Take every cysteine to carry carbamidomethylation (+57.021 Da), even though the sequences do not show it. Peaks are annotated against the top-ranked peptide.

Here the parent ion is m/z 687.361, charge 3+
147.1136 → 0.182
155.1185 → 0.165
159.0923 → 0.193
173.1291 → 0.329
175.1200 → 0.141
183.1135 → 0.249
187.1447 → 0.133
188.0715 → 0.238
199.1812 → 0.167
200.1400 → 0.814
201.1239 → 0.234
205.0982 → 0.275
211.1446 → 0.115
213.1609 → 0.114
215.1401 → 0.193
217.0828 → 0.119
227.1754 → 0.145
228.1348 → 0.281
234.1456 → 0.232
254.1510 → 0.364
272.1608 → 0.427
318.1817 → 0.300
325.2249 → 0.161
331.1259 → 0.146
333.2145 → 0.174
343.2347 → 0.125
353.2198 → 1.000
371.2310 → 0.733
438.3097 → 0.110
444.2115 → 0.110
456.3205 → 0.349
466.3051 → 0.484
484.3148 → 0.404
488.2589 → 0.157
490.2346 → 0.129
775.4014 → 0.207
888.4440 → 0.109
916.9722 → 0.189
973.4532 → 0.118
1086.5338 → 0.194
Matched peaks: 147.1136 y1; 234.1456 y2; 333.2145 y3; 916.9722 y16^2; 228.1348 b2; 200.1400 a2
Proposed peptides:
- NLTVEESEHFLSELVVSK: possible

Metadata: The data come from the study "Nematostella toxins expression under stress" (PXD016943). Biological source: Nematostella vectensis. The sample was digested using trypsin. Instrument and fragmentation method: Q Exactive, HCD.